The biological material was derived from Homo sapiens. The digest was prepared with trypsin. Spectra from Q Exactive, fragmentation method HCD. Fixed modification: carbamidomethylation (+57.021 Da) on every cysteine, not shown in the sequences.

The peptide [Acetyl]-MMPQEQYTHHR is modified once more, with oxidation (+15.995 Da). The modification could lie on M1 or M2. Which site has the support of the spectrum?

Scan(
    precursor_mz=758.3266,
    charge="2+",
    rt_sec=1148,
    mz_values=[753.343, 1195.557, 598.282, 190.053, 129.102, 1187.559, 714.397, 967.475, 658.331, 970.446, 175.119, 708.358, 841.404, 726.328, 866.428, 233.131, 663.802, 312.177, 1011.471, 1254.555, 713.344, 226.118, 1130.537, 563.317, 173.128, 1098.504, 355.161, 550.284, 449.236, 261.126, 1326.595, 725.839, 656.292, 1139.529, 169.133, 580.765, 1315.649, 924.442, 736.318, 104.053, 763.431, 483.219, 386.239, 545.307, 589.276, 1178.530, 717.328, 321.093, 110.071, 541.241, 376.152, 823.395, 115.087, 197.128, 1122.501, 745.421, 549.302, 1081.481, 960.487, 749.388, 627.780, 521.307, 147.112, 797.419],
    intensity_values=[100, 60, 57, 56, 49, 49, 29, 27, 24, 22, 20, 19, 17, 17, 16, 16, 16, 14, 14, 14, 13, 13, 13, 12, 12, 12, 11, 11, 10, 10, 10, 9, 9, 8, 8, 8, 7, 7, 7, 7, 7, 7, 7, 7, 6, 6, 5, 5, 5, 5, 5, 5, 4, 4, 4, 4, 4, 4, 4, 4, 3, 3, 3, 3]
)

The modified residue is M1: [Acetyl]-M[Oxidation]MPQEQYTHHR. When tested against b1 at 190.053, y10^2+ at 663.802 and y10 at 1326.595, the placement at M1 holds and the placement at M2 does not.

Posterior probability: 99%
Peaks accounted for: M immonium (104.053), H immonium (110.071), y1 (175.119), b1 (190.053), y2 (312.177), b2 (321.093), internal PQE (355.161), y3 (449.236), internal PQEQ (483.219), y8-17^2+ (541.241), y4 (550.284), y9-18^2+ (589.276), y9^2+ (598.282), y10^2+ (663.802), y5 (713.344), prec-64^2+ (726.328), y6-18 (823.395), y6 (841.404), y7 (970.446), y8-17 (1081.481), y8 (1098.504), y9-17 (1178.530), y9 (1195.557), y10 (1326.595)
Another precursor seems to contribute: SIKGYTLPPHCSR/2 at m/z 758.39, with b4 (386.239), b5 (549.302), y5 (656.292), y6 (753.343), b7 (763.431), y7 (866.428), y8 (967.475), y9 (1130.537), y10 (1187.559), y11 (1315.649)